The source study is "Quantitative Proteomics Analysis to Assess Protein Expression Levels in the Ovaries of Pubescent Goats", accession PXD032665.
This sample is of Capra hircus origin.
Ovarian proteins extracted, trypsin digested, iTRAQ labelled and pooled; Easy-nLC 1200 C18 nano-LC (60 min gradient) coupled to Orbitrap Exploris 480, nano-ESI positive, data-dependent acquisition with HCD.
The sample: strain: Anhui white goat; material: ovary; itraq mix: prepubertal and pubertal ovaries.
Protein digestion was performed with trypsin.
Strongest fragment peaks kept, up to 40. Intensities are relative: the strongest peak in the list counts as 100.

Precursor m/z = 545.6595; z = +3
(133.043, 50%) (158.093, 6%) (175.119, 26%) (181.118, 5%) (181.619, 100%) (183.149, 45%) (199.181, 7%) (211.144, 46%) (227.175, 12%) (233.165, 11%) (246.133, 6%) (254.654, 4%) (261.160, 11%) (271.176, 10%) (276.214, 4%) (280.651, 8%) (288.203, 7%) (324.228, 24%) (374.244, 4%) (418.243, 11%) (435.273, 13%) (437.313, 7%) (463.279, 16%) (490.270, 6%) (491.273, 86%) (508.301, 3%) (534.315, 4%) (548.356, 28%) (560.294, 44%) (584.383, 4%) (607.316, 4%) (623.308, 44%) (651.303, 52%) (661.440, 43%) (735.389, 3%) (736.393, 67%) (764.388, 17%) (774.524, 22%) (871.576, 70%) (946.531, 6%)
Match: (+304.21)-E(+57.02)C(+57.02)LPLIIFLR
Confidence: 0.90
PTMs: an iTRAQ 8-plex tag on the N-terminus, carbamidomethylation on E1 and carbamidomethylation on C2; Elemental formula: C69[13C]7H127N18[15N]O18S; Error: +2.1 ppm; Explained intensity: 79%; Cleavages seen: 9 of 9; Order not shown by the fragments: none
Annotation:
133.043: immonium C(cam)
158.093: y1-NH3
175.119: y1
183.149: int(LP-CO)
199.181: int(LI-CO)
211.144: int(LP)
227.175: int(LI)
233.165: int(IF-CO)
261.160: int(IF)
271.176: y2-NH3
288.203: y2
324.228: int(LPL)
374.244: int(IIF)
418.243: y3-NH3
435.273: y3
437.313: int(LPLI)
463.279: a1
491.273: b1
548.356: y4
584.383: int(PLIIF)
623.308: a2
651.303: b2
661.440: y5
736.393: a3
764.388: b3
774.524: y6
871.576: y7